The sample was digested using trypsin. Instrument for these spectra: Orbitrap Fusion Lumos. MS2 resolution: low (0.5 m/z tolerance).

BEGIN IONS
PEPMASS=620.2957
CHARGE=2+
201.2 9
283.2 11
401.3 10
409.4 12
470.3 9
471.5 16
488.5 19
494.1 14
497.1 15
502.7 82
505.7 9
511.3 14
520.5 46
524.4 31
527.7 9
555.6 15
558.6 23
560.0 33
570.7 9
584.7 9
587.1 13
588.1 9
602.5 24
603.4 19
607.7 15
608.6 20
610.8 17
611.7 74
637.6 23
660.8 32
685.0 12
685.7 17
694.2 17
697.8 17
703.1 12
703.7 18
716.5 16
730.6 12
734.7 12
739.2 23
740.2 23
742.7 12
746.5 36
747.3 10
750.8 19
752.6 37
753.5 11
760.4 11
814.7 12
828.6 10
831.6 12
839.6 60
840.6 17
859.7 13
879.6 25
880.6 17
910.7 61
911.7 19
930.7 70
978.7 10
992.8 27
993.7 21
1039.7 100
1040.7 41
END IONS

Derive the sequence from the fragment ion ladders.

The precursor at m/z 620.2957 with charge 2+ has a neutral mass of 1238.577 Da.

Here is the y series, read from the C-terminus and starting from water plus a proton (19.018):
y(n) 409.4: +390.4 = an unassigned stretch
y(n) 524.4: +115.0 = D
y(n) 637.6: +113.2 = L/I
y(n) 752.6: +115.0 = D
y(n) 839.6: +87.0 = S
y(n) 910.7: +71.1 = A
y(n) 1039.7: +129.0 = E
The whole peptide (MH+) lies 199.9 above the last y ion, matching a gap (could be A + E, or C + P, or L/I + S, or T + V, in either order)

b ions read from the N-terminal end; the starting point is a proton (1.007):
b2 201.2: +200.2 = a gap (could be A + E, or C + P, or L/I + S, or T + V, in either order)
b4 401.3: +200.1 = a gap (could be A + E, or C + P, or L/I + S, or T + V, in either order)
b5 488.5: +87.2 = S
b7 716.5: +228.0 = a gap (could be D + L/I, or E + V, or M + P, or N + N, in either order)
b8 831.6: +115.1 = D
b9 978.7: +147.1 = F
MH+ - H2O - last b ion: 242.9 = a gap (could be D + K/Q, or E + N, or G + W, or R + S, in either order)

The steps fix <200.2>EASDLDF<242.9>, where a mass stands for residues that they leave open. Leu and Ile weigh the same, so both are written L.

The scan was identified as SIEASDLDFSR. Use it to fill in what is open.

200.2 = SI (calculated 200.116)
242.9 = SR (calculated 243.133)
The peptide's calculated mass is 1238.578 Da.

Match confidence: high
Fragment annotation:
- b_2, 201.2
- b_4, 401.3
- y_3, 409.4
- b_5-H2O, 470.3
- b_5, 488.5
- y_9++, 520.5
- y_4, 524.4
- precursor-H2O++, 611.7
- y_5, 637.6
- b_7, 716.5
- y_6, 752.6
- y_6 isotope, 753.5
- b_8, 831.6
- y_7, 839.6
- y_7 isotope, 840.6
- y_8, 910.7
- y_8 isotope, 911.7
- b_9, 978.7
- y_9, 1039.7
- y_9 isotope, 1040.7